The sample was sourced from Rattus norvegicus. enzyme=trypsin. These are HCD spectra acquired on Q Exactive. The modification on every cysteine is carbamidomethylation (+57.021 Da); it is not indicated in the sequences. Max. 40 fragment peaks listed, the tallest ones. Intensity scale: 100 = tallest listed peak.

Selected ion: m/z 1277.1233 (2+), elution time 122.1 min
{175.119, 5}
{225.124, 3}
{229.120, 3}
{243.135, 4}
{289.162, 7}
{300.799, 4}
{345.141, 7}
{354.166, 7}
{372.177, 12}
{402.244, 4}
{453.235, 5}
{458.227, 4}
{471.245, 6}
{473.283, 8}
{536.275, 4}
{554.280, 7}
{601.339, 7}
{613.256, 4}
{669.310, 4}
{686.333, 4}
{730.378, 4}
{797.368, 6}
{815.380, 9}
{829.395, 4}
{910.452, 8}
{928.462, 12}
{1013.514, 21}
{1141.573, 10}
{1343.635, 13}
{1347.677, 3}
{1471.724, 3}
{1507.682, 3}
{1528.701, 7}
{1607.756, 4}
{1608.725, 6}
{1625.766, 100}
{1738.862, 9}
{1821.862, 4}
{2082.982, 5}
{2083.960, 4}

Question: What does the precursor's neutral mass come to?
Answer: 2552.232 Da. Working: subtract the proton mass 1.00728 from the m/z, then multiply by 2.

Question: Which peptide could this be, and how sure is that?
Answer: ELEVTDQLPGQSDQPWEQALNR
Certainty: good

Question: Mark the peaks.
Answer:
175.119  y1
225.124  b2-18
229.120  int. EV
243.135  b2
289.162  y2
345.141  int. TDQ
354.166  b3-18
372.177  b3
402.244  y3
453.235  b4-18
458.227  int. TDQL
471.245  b4
473.283  y4
554.280  b5-18
601.339  y5
613.256  int. PGQSDQ
669.310  b6-18
730.378  y6
797.368  b7-18
815.380  b7
910.452  b8-18
928.462  b8
1013.514  y8
1141.573  y9
1343.635  y11
1528.701  y13
1607.756  y14-18
1625.766  y14
1738.862  y15
2082.982  y18

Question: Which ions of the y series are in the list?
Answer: y1, y2, y3, y4, y5, y6, y8, y9, y11, y13, y14, y15 and y18.